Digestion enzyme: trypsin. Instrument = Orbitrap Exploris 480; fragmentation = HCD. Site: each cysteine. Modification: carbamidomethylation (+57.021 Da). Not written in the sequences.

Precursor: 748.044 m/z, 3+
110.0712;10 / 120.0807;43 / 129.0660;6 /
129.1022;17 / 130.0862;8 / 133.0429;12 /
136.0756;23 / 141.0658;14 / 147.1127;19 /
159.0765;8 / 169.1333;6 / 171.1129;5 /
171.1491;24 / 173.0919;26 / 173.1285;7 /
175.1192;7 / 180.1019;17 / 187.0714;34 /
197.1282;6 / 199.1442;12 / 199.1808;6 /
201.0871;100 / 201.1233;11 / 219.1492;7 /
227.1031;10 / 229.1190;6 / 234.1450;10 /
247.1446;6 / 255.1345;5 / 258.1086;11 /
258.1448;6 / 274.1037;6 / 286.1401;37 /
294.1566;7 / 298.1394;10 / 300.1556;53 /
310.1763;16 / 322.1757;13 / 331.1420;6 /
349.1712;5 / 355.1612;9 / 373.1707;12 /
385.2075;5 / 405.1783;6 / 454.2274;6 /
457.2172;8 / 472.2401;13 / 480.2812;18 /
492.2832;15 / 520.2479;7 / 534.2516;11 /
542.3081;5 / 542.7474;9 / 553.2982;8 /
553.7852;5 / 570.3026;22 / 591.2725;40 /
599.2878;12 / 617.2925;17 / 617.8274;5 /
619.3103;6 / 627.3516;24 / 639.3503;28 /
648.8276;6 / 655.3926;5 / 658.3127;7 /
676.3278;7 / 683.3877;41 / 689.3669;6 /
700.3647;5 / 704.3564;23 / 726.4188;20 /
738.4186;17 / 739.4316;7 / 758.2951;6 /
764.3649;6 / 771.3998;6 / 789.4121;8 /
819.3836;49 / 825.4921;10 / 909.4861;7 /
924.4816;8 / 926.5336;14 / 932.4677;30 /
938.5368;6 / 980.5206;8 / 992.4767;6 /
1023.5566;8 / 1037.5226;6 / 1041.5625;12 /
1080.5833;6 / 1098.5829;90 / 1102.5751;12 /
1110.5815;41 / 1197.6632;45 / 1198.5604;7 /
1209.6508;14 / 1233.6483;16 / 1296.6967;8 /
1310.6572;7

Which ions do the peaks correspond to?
{"y8": 819.3836, "b6": 683.3877, "y6": 591.2725, "internal DIG": 286.1401, "y9": 932.4677, "y7": 704.3564, "imm. Y": 136.0756, "b5": 570.3026, "y1": 147.1127, "a2": 129.1022, "y11": 1102.5751, "imm. C(cam)": 133.0429, "b11(2+)": 599.2878, "y5": 534.2516, "imm. H": 110.0712, "internal PEA": 298.1394, "y2": 234.1450, "y1-NH3": 130.0862, "b9": 980.5206, "b4": 457.2172, "b3": 294.1566, "b12": 1310.6572, "y13-H2O(2+)": 658.3127, "b8": 909.4861, "internal CGL": 331.1420, "a6": 655.3926, "y3": 349.1712, "a5": 542.3081}

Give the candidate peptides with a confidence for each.
GVHYLLPEACGLIDIGGQDSK - 99%